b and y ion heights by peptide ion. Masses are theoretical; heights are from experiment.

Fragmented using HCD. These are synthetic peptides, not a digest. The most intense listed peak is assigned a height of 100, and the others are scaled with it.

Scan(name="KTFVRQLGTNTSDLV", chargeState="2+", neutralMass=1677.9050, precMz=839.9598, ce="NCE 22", ions=[(230.150, 1.8, "b2"), (231.170, 2.4, "y2"), (476.287, 2.1, "b4"), (534.277, 2.6, "y5"), (623.849, 7.1, "b11++"), (632.388, 2.3, "b5"), (648.320, 1.8, "y6"), (667.365, 9.0, "b12++"), (724.878, 89.5, "b13++"), (725.388, 32.1, "y13++"), (749.368, 2.1, "y7"), (760.446, 2.9, "b6"), (775.912, 4.7, "y14++"), (781.420, 100.0, "b14++"), (806.389, 4.7, "y8"), (873.531, 9.5, "b7"), (919.473, 2.2, "y9"), (930.552, 2.5, "b8"), (1031.600, 2.8, "b9"), (1145.643, 3.6, "b10"), (1203.633, 2.4, "y11"), (1449.770, 2.2, "y13"), (1550.817, 2.3, "y14")])

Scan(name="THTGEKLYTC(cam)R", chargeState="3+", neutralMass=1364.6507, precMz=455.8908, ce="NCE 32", ions=[(175.119, 14.1, "y1"), (239.114, 55.1, "b2"), (300.134, 2.3, "y4++"), (335.150, 8.8, "y2"), (340.162, 6.6, "b3"), (397.183, 3.1, "b4"), (420.723, 9.1, "y6++"), (436.197, 47.4, "y3"), (513.755, 7.2, "y8++"), (526.226, 10.3, "b5"), (564.279, 30.8, "y9++"), (599.261, 100.0, "y4"), (632.809, 3.1, "y10++"), (654.321, 8.0, "b6"), (712.345, 39.7, "y5"), (840.440, 5.8, "y6"), (969.482, 2.0, "y7"), (1026.504, 2.0, "y8")])

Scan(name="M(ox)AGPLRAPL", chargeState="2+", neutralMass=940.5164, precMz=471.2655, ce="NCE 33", ions=[(132.102, 2.0, "y1"), (219.080, 41.9, "b2"), (229.155, 24.9, "y2"), (276.101, 8.9, "b3"), (300.192, 4.0, "y3"), (321.673, 3.3, "b6++"), (333.719, 12.1, "y6++"), (357.192, 4.6, "b7++"), (362.229, 3.9, "y7++"), (405.718, 1.2, "b8++"), (456.293, 13.0, "y4"), (569.377, 8.1, "y5"), (642.339, 4.6, "b6"), (666.430, 61.4, "y6"), (713.376, 9.0, "b7"), (723.451, 100.0, "y7"), (794.488, 31.0, "y8")])